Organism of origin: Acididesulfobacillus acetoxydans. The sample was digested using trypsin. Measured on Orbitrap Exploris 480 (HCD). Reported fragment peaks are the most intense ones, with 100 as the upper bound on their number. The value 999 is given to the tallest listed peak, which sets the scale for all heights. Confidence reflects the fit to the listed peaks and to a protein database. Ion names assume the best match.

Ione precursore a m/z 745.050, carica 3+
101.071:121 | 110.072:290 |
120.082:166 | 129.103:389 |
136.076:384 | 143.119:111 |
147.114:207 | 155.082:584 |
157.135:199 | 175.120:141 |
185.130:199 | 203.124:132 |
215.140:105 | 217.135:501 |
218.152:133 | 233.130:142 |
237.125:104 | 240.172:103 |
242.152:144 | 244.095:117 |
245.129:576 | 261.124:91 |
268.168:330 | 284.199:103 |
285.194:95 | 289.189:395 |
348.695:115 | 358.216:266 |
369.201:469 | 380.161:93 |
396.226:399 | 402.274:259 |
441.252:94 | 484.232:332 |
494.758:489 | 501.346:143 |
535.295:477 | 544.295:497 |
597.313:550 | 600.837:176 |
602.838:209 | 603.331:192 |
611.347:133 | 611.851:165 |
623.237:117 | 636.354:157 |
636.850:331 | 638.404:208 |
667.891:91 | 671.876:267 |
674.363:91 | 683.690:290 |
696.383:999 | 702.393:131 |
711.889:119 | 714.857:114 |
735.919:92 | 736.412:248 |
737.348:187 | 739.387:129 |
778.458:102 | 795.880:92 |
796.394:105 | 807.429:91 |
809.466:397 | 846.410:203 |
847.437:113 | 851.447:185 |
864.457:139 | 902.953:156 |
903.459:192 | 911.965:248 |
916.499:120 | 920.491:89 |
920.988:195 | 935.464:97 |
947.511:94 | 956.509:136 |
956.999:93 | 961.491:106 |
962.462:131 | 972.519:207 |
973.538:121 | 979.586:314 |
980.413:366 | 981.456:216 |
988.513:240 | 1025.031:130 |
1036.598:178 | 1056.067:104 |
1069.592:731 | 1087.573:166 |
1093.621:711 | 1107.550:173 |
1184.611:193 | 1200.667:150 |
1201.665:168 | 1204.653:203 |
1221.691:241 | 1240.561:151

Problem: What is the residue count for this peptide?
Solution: The peptide is 19 residues long.

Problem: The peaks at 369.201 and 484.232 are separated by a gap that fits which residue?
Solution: The step is 115.031; aspartate (D) has residue mass 115.027 and matches it.

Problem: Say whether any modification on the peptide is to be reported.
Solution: Nope.

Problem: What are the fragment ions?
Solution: y1 +R (175.120), y3 +HG (369.201), y4 +D (484.232), y5 +I (597.313), y6 +V (696.383), y6(2+) (348.695), y7 +I (809.466), y8 +Y (972.519), y9 +P (1069.592), y9(2+) (535.295), y10 +D (1184.611), y13(2+) +YDQ (795.880), y14(2+) +T (846.410), y15(2+) +L (902.953), b2 +LA (185.130), y7-H2O(2+) (396.226), b8-H2O (903.459), a2 (157.135), precursor-NH3(3+) (739.387), internal-PFL (358.216), imm(Q) (101.071), imm(H) (110.072), imm(F) (120.082), imm(Y) (136.076)

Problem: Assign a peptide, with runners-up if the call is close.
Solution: LAPFLTYDQDPYIVIDHGR
ID confidence: high, 99%
Lower-ranked matches: nothing close